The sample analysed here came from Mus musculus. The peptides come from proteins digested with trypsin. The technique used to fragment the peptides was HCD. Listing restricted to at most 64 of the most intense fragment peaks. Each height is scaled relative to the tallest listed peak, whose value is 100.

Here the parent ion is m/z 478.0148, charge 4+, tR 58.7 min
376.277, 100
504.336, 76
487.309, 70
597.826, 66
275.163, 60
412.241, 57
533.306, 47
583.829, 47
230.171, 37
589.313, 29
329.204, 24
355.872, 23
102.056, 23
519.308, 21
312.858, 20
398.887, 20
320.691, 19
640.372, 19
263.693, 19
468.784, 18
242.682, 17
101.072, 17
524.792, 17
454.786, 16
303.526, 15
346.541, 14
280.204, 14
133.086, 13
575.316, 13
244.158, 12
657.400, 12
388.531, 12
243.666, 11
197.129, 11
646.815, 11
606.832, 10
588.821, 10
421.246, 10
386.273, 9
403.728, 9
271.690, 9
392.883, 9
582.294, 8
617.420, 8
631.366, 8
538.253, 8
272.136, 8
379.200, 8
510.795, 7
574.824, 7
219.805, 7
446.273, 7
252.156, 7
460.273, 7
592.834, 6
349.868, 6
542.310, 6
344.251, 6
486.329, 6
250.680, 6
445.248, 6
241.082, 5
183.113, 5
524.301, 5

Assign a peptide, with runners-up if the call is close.
1) [+229.1629]-RRDPS[+79.9663]LEEIQK[+229.1629] (prob. 0.99)

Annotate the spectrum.
- 101.072: Imm-Q
- 102.056: Imm-E
- 219.805: b3+++
- 230.171: intact tag
- 244.158: y2-NH3++
- 252.156: b4+++
- 271.690: b2++
- 272.136: int. RD
- 320.691: b3-NH3++
- 329.204: b3++
- 376.277: y1
- 386.273: b1
- 388.531: b7+++
- 412.241: b5-H3PO4++
- 468.784: b6-H3PO4++
- 486.329: y2-H2O
- 487.309: y2-NH3
- 504.336: y2
- 533.306: b7-H3PO4++
- 582.294: b7++
- 597.826: b8-H3PO4++
- 617.420: y3
- 640.372: b3-NH3
- 646.815: b8++
- 657.400: b3

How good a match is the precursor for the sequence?
With a calculated m/z of 478.0132, the error comes to +3.4 ppm.

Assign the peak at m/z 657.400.
m/z 657.400, ion b3, the first 3 residues (RRD), charge 1+.

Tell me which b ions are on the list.
b1, b2, b3, b4, b7 and b8.